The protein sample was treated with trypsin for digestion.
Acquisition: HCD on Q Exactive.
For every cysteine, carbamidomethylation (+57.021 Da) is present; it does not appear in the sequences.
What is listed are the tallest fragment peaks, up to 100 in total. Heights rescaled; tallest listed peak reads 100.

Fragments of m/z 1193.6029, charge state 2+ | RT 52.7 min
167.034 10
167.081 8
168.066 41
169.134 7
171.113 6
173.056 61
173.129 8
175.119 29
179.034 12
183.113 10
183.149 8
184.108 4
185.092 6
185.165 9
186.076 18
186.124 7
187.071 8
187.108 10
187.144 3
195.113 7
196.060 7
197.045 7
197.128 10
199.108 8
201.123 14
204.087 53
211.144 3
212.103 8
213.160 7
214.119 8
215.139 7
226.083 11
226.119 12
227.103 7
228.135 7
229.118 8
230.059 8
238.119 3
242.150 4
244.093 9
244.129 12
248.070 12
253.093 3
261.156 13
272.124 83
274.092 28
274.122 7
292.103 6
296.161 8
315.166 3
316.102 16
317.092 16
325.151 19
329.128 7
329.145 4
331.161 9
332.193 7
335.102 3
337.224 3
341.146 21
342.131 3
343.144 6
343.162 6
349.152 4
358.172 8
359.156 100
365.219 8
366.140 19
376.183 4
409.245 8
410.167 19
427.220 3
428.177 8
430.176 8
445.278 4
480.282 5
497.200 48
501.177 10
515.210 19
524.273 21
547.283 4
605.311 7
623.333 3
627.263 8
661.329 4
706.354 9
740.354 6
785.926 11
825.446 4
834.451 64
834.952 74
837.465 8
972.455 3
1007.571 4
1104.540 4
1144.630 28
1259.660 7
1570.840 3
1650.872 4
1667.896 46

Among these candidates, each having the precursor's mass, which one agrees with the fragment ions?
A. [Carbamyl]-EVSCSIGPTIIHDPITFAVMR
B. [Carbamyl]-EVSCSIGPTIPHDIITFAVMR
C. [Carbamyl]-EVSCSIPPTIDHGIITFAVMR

Pick C, [Carbamyl]-EVSCSIPPTIDHGIITFAVMR. Matched b and y ions by option: 8 for A, 8 for B and 13 for C.

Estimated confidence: very likely
Fragment ions: 173.056 = b1, 175.119 = y1, 244.129 = a2, 272.124 = b2, 296.161 = int. PPT, 317.092 = int. SCS-H2O, 331.161 = a3, 335.102 = int. SCS, 341.146 = b3-H2O, 359.156 = b3, 409.245 = int. IPPT, 427.220 = int. PTID, 501.177 = b4-H2O, 524.273 = int. PPTID, 623.333 = y5, 661.329 = int. PPTIDH, 785.926 = y14++, 825.446 = y15-H2O++, 834.451 = y15++, 834.952 = y15++ isotope, 837.465 = y7, 1007.571 = y9, 1144.630 = y10, 1259.660 = y11, 1570.840 = y14, 1650.872 = y15-NH3, 1667.896 = y15